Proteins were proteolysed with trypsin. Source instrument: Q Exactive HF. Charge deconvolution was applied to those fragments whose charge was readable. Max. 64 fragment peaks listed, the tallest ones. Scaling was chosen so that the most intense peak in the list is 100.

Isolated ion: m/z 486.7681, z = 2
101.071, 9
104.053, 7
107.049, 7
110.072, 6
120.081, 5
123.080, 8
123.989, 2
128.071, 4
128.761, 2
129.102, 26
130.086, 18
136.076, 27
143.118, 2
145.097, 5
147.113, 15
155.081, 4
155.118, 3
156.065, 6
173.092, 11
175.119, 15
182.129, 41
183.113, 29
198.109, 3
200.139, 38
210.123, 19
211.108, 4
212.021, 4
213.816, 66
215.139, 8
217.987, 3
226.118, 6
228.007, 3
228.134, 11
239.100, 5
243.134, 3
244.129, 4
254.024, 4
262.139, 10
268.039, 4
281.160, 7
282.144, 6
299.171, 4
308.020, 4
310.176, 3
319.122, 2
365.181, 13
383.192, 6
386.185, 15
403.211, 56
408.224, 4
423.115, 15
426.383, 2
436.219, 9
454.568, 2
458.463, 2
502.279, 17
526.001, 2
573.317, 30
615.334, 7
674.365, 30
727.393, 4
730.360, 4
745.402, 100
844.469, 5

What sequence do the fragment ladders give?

Precursor record: m/z 486.7681 | charge 2+ | neutral mass 971.522 Da.

y series, C-terminal residue first, counted from water plus a proton (19.018):
y1 175.119: +156.101 = R
y3 403.211: +228.092 = a gap that may be D + L/I, or E + V, or M + P, or N + N (this step gives no order)
y4 502.279: +99.068 = V
y5 573.317: +71.038 = A
y6 674.365: +101.048 = T
y7 745.402: +71.037 = A
y8 844.469: +99.067 = V
The last y ion falls 128.06 short of MH+, which corresponds to Q

b-ion series, N-terminus onward, starting at 1.007 (a proton):
b2 228.134: +227.127 = a gap that may be A + R, or L/I + N, or Q + V (this step gives no order)
b3 299.171: +71.037 = A

So far the sequence reads QVATAV[gap 228.092]R, with masses in place of the unread parts.

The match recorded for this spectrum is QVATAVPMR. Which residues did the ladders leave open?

228.092: PM, 228.093 by calculation
Peptide mass: 971.522 Da (calculated).

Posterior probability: 0.99
Peak identities: [(175.119, "y1"), (403.211, "y3"), (502.279, "y4"), (573.317, "y5"), (674.365, "y6"), (745.402, "y7"), (844.469, "y8"), (228.134, "b2"), (299.171, "b3"), (386.185, "y3-NH3"), (727.393, "y7-H2O"), (210.123, "b2-H2O"), (211.108, "b2-NH3"), (281.160, "b3-H2O"), (282.144, "b3-NH3"), (383.192, "b4-NH3"), (101.071, "a1"), (200.139, "a2"), (145.097, "internal AT-CO"), (155.081, "internal AT-H2O"), (173.092, "internal AT"), (226.118, "internal ATA-H2O"), (244.129, "internal ATA"), (104.053, "immonium M")]